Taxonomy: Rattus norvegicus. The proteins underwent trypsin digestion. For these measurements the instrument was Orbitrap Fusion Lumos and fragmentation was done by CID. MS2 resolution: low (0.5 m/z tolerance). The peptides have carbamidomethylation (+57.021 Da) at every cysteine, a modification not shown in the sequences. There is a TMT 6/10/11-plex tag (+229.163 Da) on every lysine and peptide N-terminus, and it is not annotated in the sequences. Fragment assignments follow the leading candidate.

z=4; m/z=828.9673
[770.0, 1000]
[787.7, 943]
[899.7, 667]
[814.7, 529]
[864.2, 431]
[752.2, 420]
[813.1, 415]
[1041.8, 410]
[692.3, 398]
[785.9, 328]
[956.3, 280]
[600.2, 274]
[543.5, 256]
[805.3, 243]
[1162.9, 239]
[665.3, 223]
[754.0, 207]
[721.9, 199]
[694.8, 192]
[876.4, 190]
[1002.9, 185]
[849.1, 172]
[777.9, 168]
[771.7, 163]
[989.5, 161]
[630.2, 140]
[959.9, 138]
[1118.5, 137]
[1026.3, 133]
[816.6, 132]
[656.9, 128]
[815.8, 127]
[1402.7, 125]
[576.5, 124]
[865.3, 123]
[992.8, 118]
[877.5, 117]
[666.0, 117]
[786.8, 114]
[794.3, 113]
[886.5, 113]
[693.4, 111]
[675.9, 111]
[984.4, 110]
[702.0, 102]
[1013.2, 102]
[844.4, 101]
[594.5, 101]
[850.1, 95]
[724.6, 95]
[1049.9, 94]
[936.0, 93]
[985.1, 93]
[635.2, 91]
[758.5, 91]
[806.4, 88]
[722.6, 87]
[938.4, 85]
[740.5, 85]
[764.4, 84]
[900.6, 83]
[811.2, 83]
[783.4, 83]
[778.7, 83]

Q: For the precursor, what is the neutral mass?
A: With 1.00728 as the proton mass, (m/z − 1.00728) × 4 = 3311.840 Da.

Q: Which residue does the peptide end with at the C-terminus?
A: It is arginine (R).

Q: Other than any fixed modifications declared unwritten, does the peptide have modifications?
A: No, nothing to report.

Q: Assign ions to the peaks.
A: 635.2 = y4, 692.3 = y5, 805.3 = y6, 876.4 = y7, 989.5 = y8, 1118.5 = y9, 1402.7 = y13, 702.0 = y13++, 758.5 = y14++, 794.3 = y15++, 936.0 = y18++, 594.5 = b6++, 630.2 = b7++, 785.9 = b10++, 814.7 = b11++, 864.2 = b12++, 899.7 = b13++, 956.3 = b14++, 1013.2 = b16++, 1041.8 = b17++, 1162.9 = b19++, 992.8 = y19++ or b25+++, 693.4 = y5 M+1, 806.4 = y6 M+1, 877.5 = y7 M+1

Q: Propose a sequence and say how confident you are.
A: {"YQKPVLAAIQGVALGGGLELALGCHYR": 0.99}

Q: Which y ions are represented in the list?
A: y4, y5, y6, y7, y8, y9, y13, y14, y15 and y18.

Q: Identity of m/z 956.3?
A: Ion b14++ is the peak at m/z 956.3: the first 14 residues (YQKPVLAAIQGVAL), charge 2+.

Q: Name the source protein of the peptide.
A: Peroxisomal bifunctional enzyme (Ehhadh, P07896), residues 85 to 111.